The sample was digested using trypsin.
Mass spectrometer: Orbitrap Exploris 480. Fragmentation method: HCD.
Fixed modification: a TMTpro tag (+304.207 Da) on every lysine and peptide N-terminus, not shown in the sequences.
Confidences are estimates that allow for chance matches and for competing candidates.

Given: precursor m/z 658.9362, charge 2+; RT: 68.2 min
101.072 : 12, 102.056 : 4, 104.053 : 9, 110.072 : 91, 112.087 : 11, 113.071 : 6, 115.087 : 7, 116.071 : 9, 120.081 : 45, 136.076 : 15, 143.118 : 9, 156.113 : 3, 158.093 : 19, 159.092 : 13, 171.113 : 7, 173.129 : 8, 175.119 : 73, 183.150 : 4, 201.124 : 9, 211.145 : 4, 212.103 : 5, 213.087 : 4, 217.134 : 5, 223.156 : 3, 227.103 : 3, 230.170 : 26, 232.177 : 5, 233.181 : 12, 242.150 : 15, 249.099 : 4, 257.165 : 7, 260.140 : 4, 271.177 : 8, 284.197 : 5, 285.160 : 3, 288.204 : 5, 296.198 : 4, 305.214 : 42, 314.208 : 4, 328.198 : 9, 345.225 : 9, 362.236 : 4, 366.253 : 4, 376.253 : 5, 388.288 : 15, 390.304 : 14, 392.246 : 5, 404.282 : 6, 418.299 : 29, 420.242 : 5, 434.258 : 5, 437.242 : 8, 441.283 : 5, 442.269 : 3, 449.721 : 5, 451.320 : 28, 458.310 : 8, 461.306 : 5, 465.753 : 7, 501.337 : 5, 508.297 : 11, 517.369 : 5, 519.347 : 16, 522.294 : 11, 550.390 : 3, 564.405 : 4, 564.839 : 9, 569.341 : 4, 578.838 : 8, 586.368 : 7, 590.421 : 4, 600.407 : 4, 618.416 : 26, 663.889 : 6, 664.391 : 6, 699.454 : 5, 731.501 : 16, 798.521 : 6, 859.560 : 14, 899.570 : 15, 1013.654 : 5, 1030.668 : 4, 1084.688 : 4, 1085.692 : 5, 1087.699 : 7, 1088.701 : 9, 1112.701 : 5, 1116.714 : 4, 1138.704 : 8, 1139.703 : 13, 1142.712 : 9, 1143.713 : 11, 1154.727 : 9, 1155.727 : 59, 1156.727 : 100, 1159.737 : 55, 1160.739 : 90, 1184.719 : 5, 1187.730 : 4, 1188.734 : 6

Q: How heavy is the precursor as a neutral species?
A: 1315.858 Da, where the mass equals 2 times (m/z − 1.00728).

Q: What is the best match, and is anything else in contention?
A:
- LTVLQLGIR (confident)

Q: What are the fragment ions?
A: y1+ at 175.12, intact tag at 305.21, b1+ at 418.30, b3+ at 618.42, y1-NH3+ at 158.09, b4+ at 731.50, b2+ at 519.35, y8+ at 899.57, b5+ at 859.56, a1+ at 390.30, imm(Q) at 101.07, imm(R-NH3) at 112.09, y3-NH3+ at 328.20, y3+ at 345.23, y4+ at 458.31, y2-NH3+ at 271.18, y5+ at 586.37, y7+ at 798.52, y4-NH3+ at 441.28, y6+ at 699.45, b2-H2O+ at 501.34, y2+ at 288.20, int(LGI) at 284.20, b3-H2O+ at 600.41, int(TVL-H2O) at 296.20, int(TVL) at 314.21, a3+ at 590.42, y5-NH3+ at 569.34, int(TVLQ) at 442.27

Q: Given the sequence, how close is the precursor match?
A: The theoretical m/z is 658.9329, which gives an error of +5.0 ppm.